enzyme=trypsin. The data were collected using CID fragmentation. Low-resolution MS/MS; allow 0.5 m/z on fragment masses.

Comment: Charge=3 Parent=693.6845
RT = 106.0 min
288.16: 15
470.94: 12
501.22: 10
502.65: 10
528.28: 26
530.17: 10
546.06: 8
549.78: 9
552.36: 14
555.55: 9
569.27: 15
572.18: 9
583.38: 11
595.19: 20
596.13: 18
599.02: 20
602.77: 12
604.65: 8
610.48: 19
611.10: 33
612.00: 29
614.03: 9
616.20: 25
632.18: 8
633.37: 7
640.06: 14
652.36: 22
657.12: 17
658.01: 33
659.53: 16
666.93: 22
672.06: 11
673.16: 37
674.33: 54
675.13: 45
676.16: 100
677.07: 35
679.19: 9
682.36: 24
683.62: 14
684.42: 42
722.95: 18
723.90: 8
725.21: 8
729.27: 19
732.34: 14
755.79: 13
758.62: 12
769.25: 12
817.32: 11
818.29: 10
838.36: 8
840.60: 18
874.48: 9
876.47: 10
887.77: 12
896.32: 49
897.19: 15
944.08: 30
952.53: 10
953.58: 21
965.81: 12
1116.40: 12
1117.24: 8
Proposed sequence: VDSPAVEAAFESFIDNVLR - secure
PTMs: none | Monoisotopic mass: 2078.0320 Da | Precursor error: -0.2 ppm | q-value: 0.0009 | Measured neutral mass: 2078.032 Da
Marked peaks:
y2	288.16
y4	501.22
b11-H2O 2+	549.78
b6	569.27
y5	616.20
b13-H2O 2+	666.93
b13 2+	676.16
y6	729.27
b14 2+	732.34
y13 2+	755.79
b8	769.25
y7	876.47
b17 2+	896.32
b18-H2O 2+	944.08
b11	1116.40
b11 isotope	1117.24